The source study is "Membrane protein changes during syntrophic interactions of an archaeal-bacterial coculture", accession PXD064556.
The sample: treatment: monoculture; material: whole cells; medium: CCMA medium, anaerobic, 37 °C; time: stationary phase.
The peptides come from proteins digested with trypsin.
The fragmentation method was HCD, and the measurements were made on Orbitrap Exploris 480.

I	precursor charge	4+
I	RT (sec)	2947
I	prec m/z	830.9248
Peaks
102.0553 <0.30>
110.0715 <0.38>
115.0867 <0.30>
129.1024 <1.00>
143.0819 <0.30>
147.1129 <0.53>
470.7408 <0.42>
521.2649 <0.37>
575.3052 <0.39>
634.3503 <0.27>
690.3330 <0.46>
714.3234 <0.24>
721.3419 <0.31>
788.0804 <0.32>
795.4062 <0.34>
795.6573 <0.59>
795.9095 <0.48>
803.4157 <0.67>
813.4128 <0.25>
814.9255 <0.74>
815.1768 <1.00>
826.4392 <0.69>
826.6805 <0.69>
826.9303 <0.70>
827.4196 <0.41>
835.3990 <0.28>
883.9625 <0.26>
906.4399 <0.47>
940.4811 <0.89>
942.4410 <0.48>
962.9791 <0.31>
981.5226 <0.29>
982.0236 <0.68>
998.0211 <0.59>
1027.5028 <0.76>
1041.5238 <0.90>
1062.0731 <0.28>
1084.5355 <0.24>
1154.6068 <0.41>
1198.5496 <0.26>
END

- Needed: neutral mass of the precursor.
  Multiplying (m/z − 1.00728) by 4 gives a neutral mass of 3319.670 Da.

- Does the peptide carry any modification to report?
  Yes, it has oxidation on M5.

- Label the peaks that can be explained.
  147.1129: y1 +K, 575.3052: y5, 690.3330: y6 +D, 803.4157: y7 +L, 940.4811: y8 +H, 470.7408: y8^2, 1041.5238: y9 +T, 521.2649: y9^2, 1154.6068: y10 +L, 634.3503: y11^2 +I, 883.9625: y16^2, 998.0211: y18^2 +DL, 1062.0731: y19^2 +K, 795.4062: y28^4, 143.0819: b2 +AA, 714.3234: b7, 827.4196: b8 +L, 942.4410: b9 +D, 1198.5496: b11 +QQ, 721.3419: b13^2 +KD, 835.3990: b15^2 +LD, 906.4399: b17^2 +AA, 962.9791: b18^2 +L, 1027.5028: b19^2 +E, 129.1024: y1-H2O, 115.0867: a2, 814.9255: p-CH4SO^4, 102.0553: imm. E, 110.0715: imm. H, 795.6573: y28^4 M+1, 795.9095: y28^4 M+2, 815.1768: p-CH4SO^4 M+1

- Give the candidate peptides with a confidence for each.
  AASSM(+15.99)HLLDQQKDLDAALEILTHLDGELEK
Probability: 99%
Could also be: none in contention